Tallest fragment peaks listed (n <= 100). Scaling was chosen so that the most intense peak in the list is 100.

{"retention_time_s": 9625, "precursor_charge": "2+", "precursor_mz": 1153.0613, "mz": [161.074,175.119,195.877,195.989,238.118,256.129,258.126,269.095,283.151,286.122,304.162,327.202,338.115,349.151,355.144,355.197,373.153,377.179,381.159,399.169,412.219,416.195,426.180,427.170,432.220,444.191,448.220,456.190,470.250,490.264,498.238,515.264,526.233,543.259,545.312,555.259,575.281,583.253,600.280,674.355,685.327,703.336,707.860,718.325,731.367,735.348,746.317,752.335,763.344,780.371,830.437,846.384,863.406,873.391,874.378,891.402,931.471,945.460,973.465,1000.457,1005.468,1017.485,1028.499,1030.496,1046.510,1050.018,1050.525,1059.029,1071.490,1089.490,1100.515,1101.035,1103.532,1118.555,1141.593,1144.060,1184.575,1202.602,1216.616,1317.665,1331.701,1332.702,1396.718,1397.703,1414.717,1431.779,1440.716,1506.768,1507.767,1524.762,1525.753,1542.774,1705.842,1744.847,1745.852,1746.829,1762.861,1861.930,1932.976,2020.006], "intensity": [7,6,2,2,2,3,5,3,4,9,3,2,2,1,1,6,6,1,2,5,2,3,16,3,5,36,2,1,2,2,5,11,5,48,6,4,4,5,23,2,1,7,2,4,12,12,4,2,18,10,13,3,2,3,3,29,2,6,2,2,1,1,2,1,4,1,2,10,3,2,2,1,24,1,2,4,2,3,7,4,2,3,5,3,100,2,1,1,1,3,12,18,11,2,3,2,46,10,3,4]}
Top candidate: [Carbamidomethyl]-MPSAVGYQPTLGTDVGELQER (45%); else M[Carbamidomethyl]PSAVGYQPTLGTDVGELQER (45%)
Same sequence; the site is what is uncertain.
What each peak is for the first candidate:
y1	175.119
y2	304.162
y3	432.220
y6	731.367
y7	830.437
y8	945.460
y9	1046.510
y10	1103.532
y11	1216.616
y12	1317.665
y13	1414.717
y13++	707.860
y14	1542.774
y15	1705.842
y16	1762.861
y17	1861.930
y17++	931.471
y18	1932.976
y19	2020.006
y20++	1059.029
b2	286.122
b3	373.153
b4	444.191
b5	543.259
b6	600.280
b7	763.344
b8	891.402
y9-H2O	1028.499
y13-H2O	1396.718
y13-NH3	1397.703
y14-H2O	1524.762
y14-NH3	1525.753
y16-H2O	1744.847
y20-H2O++	1050.018
y20-NH3++	1050.525
b3-H2O	355.144
b4-H2O	426.180
b8-H2O	873.391
b8-NH3	874.378
b10-H2O	1071.490
b11-H2O	1184.575
a1	161.074
a2	258.126
a4	416.195
a5	515.264
a7	735.348
a8	863.406
prec-H2O++	1144.060
int PSA-H2O	238.118
int PSA	256.129
int GYQ	349.151
int PSAV	355.197
int PSAVG	412.219
int VGYQ	448.220
int PSAVGY	575.281
y16-H2O 13C	1745.852

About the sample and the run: Recorded for this sample: organism: Synechococcus; treatment: cyanophage infection. Digested with trypsin. Which instrument and fragmentation? Q Exactive and HCD.